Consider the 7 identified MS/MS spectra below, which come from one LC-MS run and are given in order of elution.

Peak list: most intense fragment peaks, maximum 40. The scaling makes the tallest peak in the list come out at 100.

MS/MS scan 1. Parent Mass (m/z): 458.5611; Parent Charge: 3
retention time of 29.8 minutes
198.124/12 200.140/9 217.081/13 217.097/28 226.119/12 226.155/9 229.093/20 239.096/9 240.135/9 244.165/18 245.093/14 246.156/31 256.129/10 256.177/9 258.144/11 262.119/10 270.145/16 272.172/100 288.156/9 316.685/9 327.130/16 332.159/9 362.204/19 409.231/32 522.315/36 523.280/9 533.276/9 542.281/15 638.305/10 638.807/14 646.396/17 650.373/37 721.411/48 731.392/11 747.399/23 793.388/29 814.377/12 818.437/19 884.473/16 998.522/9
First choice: FNNNYAQLHPR
Confidence in the match: confident
Could also be: none found
What each peak is: 272.172 y2 | 409.231 y3 | 522.315 y4 | 650.373 y5 | 721.411 y6 | 884.473 y7 | 998.522 y8 | 262.119 b2 | 245.093 b2-NH3 | 229.093 int. NN

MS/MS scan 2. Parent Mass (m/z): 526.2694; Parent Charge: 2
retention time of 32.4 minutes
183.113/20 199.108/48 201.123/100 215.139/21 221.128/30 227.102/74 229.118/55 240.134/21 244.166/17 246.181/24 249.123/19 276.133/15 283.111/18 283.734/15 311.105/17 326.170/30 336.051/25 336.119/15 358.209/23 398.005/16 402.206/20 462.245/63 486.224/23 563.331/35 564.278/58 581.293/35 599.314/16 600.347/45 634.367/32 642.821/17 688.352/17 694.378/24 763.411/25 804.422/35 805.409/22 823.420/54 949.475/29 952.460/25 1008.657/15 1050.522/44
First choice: VEELGYDVK
Confidence in the match: confident
Could also be: none found
What each peak is: 246.181 y2 | 581.293 y5 | 694.378 y6 | 823.420 y7 | 952.460 y8 | 229.118 b2 | 805.409 y7-H2O | 201.123 a2 | 336.119 int. GYD

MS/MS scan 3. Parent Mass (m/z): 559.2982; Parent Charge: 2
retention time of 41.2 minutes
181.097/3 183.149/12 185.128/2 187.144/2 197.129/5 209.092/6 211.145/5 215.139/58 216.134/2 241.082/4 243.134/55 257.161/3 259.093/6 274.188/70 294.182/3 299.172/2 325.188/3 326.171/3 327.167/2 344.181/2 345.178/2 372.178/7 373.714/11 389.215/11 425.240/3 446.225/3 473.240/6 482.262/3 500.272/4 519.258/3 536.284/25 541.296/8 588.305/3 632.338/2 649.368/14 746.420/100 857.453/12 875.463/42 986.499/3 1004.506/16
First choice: LEEPIFDVR
Confidence in the match: confident
Could also be: none found
What each peak is: 274.188 y2 | 389.215 y3 | 536.284 y4 | 649.368 y5 | 325.188 y5++ | 746.420 y6 | 373.714 y6++ | 875.463 y7 | 1004.506 y8 | 243.134 b2 | 372.178 b3 | 257.161 y2-NH3 | 519.258 y4-NH3 | 632.338 y5-NH3 | 857.453 y7-H2O | 986.499 y8-H2O | 215.139 a2 | 344.181 a3 | 183.149 int. PI-CO | 211.145 int. PI | 241.082 int. EE-H2O | 259.093 int. EE | 473.240 int. PIFD

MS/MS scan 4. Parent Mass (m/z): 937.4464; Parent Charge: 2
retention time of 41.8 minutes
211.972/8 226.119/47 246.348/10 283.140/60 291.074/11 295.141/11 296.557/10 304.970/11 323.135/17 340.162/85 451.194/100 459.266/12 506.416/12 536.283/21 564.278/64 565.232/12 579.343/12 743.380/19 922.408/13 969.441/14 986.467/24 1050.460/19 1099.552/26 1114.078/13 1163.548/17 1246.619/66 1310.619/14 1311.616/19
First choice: (-17.03)-QGGPQIFIQDM(+15.99)NSGQVR
Confidence in the match: probable
Could also be: none found
What each peak is: 459.266 y4 | 922.408 y8 | 1050.460 y9 | 1163.548 y10 | 1310.619 y11 | 323.135 b4 | 451.194 b5 | 564.278 b6 | 743.380 y7-CH4SO | 986.467 y9-CH4SO | 1099.552 y10-CH4SO | 1246.619 y11-CH4SO | 295.141 a4 | 536.283 a6 | 283.140 int. GPQ | 340.162 int. GGPQ | 1311.616 y11 M+1

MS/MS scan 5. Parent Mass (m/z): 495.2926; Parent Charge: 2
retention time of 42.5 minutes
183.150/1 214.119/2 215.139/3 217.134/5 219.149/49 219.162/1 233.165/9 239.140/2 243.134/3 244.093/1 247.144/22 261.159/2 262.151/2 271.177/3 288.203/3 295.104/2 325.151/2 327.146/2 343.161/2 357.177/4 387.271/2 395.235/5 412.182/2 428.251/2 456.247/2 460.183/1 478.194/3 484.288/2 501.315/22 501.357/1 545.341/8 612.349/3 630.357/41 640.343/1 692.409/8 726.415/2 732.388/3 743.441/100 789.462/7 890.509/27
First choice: SLPFGTIVR
Confidence in the match: probable
Could also be: none found
What each peak is: 387.271 y3 | 545.341 y5 | 692.409 y6 | 789.462 y7 | 395.235 y7++

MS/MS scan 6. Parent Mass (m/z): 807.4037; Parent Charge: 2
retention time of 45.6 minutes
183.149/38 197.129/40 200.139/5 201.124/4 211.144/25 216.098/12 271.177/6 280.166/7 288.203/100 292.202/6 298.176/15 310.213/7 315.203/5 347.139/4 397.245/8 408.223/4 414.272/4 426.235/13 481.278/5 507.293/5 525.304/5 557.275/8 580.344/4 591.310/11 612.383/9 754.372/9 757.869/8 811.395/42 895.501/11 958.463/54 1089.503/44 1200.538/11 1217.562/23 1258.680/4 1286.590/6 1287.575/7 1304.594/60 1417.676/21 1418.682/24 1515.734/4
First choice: VPLSQMFGYSTDLR
Confidence in the match: confident
Could also be: none found
What each peak is: 288.203 y2 | 591.310 y5 | 754.372 y6 | 811.395 y7 | 958.463 y8 | 1089.503 y9 | 1217.562 y10 | 1304.594 y11 | 1417.676 y12 | 757.869 y13++ | 197.129 b2 | 310.213 b3 | 397.245 b4 | 525.304 b5 | 271.177 y2-NH3 | 1200.538 y10-NH3 | 1286.590 y11-H2O | 1287.575 y11-NH3 | 292.202 b3-H2O | 507.293 b5-H2O | 183.149 int. PL-CO | 201.124 int. LS | 211.144 int. PL | 216.098 int. SQ | 280.166 int. PLS-H2O | 298.176 int. PLS | 347.139 int. SQM | 426.235 int. PLSQ | 557.275 int. PLSQM | 1418.682 y12 M+1

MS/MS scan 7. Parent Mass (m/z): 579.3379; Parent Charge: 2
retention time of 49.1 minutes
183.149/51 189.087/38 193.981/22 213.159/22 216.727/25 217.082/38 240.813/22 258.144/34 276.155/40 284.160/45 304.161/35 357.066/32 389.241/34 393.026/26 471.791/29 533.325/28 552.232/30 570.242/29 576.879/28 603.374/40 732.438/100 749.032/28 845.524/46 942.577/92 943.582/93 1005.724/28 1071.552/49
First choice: NTPLSIFLPR
Confidence in the match: probable
Could also be: none found
What each peak is: 732.438 y6 | 845.524 y7 | 942.577 y8 | 471.791 y8++ | 943.582 y8 M+1

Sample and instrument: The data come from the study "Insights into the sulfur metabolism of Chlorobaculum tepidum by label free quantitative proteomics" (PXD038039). The analysed material came from Chlorobaculum tepidum TLS. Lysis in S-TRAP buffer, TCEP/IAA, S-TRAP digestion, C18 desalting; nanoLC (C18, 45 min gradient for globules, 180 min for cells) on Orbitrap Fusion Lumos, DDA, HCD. Sample conditions: material: extracellular sulfur globules; time: 40 hours post incubation. Digestion of the proteins employed trypsin. The experiment used HCD for fragmentation.